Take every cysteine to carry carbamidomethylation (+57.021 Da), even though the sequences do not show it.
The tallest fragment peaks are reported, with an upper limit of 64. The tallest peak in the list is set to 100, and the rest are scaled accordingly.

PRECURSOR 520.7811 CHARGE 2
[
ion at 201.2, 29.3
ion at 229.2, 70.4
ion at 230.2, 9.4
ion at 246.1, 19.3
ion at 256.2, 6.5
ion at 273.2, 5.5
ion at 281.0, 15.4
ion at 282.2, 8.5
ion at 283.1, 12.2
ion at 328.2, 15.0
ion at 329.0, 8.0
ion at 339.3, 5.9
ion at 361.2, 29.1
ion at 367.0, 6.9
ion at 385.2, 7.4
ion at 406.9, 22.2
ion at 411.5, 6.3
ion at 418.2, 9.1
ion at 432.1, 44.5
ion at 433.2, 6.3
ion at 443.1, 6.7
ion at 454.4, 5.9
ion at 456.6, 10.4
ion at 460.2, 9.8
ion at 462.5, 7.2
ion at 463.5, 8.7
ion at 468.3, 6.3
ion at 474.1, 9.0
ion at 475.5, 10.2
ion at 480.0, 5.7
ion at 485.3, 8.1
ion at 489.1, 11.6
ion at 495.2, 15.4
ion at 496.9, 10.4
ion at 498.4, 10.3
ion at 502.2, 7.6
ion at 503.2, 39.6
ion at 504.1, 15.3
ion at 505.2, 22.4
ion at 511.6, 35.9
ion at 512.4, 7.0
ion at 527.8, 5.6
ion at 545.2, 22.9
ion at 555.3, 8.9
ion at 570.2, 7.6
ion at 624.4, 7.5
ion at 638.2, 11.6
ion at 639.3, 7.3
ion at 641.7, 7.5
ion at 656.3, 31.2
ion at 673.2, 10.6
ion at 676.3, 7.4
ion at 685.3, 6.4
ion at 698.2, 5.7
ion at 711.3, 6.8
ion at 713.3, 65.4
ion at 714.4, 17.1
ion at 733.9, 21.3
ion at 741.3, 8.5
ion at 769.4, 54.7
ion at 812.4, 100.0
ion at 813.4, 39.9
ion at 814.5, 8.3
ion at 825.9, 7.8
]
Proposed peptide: VEVGPVCFK[Label:13C(6)]
Conf.: 0.99
Formula: C41[13C]6H75N11O13S; Theoretical neutral mass: 1039.5468 Da; Bond coverage: 5 of 8; Protein: Collagen alpha-2(I) chain (Col1a2, Q01149); Position in protein: 1364-1372; Species: Mus musculus; Order not shown by the fragments: V1-E2, P5-V6, F8-K9
Labelled peaks: a2 201.2, b2 229.2, y2-NH3 283.1, b3 328.2, b4 385.2, y7++ 406.9, y3 460.2, p-H2O++ 511.6, y5 656.3, y6 713.3, y6 13C 714.4, b7 741.3, y7 812.4, y7 13C 813.4

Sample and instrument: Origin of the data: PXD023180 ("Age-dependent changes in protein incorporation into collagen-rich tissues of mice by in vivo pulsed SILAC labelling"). The sample was obtained from Mus musculus. Recorded for this sample: treatment: pulsed SILAC heavy lysine diet. The peptides result from digestion with trypsin. Fragmentation was done with CID. Expect fragment mass errors of up to 0.5 m/z.